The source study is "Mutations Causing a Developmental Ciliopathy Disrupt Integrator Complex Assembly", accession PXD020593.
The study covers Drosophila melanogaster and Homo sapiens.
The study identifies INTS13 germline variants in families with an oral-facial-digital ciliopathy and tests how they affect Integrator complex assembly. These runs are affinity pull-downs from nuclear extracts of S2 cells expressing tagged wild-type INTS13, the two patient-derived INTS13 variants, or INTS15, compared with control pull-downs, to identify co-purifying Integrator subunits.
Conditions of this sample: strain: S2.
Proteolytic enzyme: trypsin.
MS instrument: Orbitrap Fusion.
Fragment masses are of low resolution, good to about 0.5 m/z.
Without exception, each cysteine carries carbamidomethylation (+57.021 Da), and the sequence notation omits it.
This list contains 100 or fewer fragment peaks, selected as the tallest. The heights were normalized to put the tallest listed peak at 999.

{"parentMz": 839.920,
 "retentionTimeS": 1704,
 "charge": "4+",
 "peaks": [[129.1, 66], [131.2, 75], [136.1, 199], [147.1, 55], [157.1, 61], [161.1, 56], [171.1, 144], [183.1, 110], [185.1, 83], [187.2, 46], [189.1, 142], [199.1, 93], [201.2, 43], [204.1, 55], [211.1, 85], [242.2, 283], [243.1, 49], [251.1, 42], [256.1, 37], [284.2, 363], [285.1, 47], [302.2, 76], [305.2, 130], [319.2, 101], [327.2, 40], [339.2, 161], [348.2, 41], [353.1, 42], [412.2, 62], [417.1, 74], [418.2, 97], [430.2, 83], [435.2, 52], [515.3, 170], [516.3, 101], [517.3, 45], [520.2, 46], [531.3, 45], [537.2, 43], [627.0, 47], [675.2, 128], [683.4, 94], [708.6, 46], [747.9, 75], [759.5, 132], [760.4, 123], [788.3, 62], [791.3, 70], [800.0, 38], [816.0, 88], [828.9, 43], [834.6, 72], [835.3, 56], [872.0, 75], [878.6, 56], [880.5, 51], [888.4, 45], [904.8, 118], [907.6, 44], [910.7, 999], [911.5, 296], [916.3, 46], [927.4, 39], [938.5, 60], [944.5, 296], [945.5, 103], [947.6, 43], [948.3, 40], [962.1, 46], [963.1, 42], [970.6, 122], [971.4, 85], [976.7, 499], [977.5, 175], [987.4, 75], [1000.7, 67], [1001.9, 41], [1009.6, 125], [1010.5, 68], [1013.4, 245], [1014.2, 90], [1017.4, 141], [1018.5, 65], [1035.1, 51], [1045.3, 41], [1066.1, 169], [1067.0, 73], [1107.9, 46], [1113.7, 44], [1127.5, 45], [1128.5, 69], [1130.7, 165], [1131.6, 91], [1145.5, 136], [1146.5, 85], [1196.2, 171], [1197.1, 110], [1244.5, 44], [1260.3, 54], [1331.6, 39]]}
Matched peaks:
147.1	y1
204.1	y2
305.2	y3
418.2	y4
515.3	y5
675.2	y6
759.5	y13++
816.0	y14++
880.5	y15++
1009.6	y17++
1066.1	y18++
1130.7	y19++
1196.2	y20++
1260.3	y21++
910.7	y23+++
976.7	y25+++
189.1	b2
302.2	b3
430.2	b4
129.1	y1-H2O
171.1	b2-H2O
284.2	b3-H2O
412.2	b4-H2O
161.1	a2
970.6	y9-NH3 or y25-H2O+++
Peptide: STIQPTPLQMELEEEIHQHQAQLCPITGK [99%]
Mods: only the fixed ones
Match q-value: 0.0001
Precursor neutral mass: 3355.651 Da
Order not shown by the fragments: S1-T2, P5-T6, P7-L8, H17-L23